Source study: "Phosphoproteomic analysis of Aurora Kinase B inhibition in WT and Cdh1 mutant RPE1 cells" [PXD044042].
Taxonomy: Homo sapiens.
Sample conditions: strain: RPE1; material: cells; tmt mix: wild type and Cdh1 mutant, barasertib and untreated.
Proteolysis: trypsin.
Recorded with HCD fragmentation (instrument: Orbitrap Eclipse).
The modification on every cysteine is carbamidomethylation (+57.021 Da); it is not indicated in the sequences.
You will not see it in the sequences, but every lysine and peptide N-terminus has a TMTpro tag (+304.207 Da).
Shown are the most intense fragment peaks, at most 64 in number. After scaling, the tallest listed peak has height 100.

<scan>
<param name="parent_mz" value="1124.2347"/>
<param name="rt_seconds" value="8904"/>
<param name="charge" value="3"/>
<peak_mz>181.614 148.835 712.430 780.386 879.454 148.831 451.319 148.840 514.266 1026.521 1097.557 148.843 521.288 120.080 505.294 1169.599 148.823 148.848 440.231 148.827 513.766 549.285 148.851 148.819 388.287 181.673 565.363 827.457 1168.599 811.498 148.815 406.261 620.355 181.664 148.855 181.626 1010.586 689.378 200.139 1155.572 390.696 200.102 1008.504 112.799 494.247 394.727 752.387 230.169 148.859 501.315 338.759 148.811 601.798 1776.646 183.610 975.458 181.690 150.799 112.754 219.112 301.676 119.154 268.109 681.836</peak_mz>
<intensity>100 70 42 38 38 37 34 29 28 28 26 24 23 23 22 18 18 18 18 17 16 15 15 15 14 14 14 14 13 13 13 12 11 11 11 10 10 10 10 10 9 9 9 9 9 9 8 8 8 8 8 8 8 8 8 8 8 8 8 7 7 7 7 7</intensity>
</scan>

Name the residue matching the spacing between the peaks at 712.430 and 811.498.
Here the gap is 99.068, a match for valine (V) with its residue mass of 99.068.

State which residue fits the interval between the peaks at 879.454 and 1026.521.
A gap of 147.067 fits phenylalanine (F), residue mass 147.068.

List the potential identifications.
TDVCVFAAQEDLETMQAFAQVFNK
Match probability: 0.99
Alternatives: -

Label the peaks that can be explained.
| m/z | ion |
|---|---|
| 120.08 | imm(F) |
| 406.26 | b1 |
| 451.32 | y1 |
| 521.29 | b2 |
| 565.36 | y2 |
| 620.36 | b3 |
| 712.43 | y3 |
| 752.39 | a4 |
| 780.39 | b4 |
| 811.50 | y4 |
| 879.45 | b5 |
| 1008.50 | b6-H2O |
| 1010.59 | y6 |
| 1026.52 | b6 |
| 1097.56 | b7 |
| 1168.60 | b8 |
| 1169.60 | b8 13C |

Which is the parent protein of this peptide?
eIF5-mimic protein 2 (BZW1, Q7L1Q6), residues 93 to 116.

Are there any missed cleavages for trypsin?
No site was missed.

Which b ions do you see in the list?
b1, b2, b3, b4, b5, b6, b7 and b8.